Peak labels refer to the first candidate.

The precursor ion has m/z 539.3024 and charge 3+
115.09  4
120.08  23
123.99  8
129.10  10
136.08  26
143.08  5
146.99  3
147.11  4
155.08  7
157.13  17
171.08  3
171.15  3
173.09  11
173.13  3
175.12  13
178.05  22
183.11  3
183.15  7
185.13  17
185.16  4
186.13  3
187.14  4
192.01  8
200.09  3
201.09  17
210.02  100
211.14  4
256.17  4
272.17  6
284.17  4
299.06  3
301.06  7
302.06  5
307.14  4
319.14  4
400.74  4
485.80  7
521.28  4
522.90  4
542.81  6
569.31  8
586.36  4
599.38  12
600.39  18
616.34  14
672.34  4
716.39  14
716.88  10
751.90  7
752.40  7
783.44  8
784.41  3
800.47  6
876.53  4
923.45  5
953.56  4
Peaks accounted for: 175.12 y1, 272.17 y2, 800.47 y7, 400.74 y7^2, 485.80 y9^2, 542.81 y10^2, 616.34 y11^2, 716.39 y13^2, 751.90 y14^2, 185.13 b2, 256.17 b3, 569.31 y5-17, 783.44 y7-17, 953.56 y9-17, 157.13 a2, 319.14 internal FNG, 120.08 imm. F, 186.13 b2 iso1, 752.40 y14^2 iso1
Match: LAAEFNGLTLTGRPR 0.99
Calculated mass: 1614.8842 Da
Precursor mass error: +0.7 ppm
Matched intensity: 33%
Backbone bonds with an ion: 9 of 14
Source protein: Ankyrin repeat domain 34A (Ankrd34a, B2RW11)
Position in protein: 270-284
Species: Mus musculus
Measured neutral mass: 1614.885 Da
Stretches of unproven order: G7-L8, T9-R13

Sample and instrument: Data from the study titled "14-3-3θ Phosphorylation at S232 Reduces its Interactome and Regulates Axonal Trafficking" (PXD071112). Sample origin: Mus musculus. The sample: material: cerebral cortex; genotype: Cre control; sex: male; time: 3 months of age; extract: anti-14-3-3θ immunoprecipitation. The proteins had been digested by trypsin. MS/MS on LTQ Orbitrap Velos, fragmentation by HCD.